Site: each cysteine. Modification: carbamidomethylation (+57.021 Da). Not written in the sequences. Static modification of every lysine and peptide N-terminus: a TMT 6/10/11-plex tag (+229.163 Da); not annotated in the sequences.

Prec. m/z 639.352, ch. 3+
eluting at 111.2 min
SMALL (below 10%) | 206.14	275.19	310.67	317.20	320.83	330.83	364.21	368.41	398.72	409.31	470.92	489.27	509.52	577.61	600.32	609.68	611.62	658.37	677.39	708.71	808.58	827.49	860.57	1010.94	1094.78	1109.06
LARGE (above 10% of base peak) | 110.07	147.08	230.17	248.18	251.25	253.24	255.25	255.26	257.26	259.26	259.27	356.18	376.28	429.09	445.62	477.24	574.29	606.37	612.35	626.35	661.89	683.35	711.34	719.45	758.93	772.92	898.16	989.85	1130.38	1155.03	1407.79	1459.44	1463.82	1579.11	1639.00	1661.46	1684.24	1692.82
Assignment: SPCHIEMILTEK
Estimated confidence: almost certain
Calculated mass: 1915.0313 Da
Protein match: Large ribosomal subunit protein uL22 (A0A3Q2DDY3)
Protein positions: 142-153
Organism: Cyprinodon variegatus
Neutral mass: 1915.034 Da
Order taken from the database: P2-C3, I5-E6, M7-I8, T10-E11
Fragment annotation:
ion	m/z
imm(H)	110.07
a4	683.35
intact tag	230.17
b3	574.29
b4++	356.18
y1	376.28
y3	606.37
b6++	477.24
y4	719.45
b4	711.34
b1	317.20

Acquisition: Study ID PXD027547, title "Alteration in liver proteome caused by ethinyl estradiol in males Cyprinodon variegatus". The sample was taken from Cyprinodon variegatus. The peptides result from digestion with trypsin. Instrument = LTQ Orbitrap Elite.